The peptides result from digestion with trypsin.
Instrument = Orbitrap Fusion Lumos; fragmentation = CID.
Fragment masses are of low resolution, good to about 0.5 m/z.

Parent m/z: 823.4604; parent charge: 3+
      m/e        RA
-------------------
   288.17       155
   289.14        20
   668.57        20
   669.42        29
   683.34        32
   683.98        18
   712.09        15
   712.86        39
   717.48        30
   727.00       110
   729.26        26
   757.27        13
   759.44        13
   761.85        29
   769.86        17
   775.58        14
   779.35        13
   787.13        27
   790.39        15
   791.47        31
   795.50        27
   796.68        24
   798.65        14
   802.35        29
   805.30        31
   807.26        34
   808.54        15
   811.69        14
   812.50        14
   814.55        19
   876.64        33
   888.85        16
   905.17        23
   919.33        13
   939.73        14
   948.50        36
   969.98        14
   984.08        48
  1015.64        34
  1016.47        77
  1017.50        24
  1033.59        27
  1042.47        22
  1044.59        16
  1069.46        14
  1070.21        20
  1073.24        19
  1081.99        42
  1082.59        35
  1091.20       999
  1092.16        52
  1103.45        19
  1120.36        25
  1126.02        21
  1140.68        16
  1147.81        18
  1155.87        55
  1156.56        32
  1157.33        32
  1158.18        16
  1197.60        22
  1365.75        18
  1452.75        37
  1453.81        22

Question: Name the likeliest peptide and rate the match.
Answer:
* [+229.1629]-TVIRLPSGSGPASPTTGSAVDIR	0.99

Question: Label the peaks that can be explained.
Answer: {"b21²⁺": 1091.20, "y2": 288.17, "b13²⁺": 727.00, "y10": 1016.47, "b19²⁺": 984.08, "b13": 1452.75, "b18²⁺": 948.50, "y12-H2O": 1156.56, "b12²⁺": 683.34, "y7": 717.48, "b20²⁺": 1033.59, "b5-NH3": 795.50, "y10 isotope": 1017.50, "b17²⁺": 905.17, "b13 isotope": 1453.81, "b10": 1197.60, "b12": 1365.75}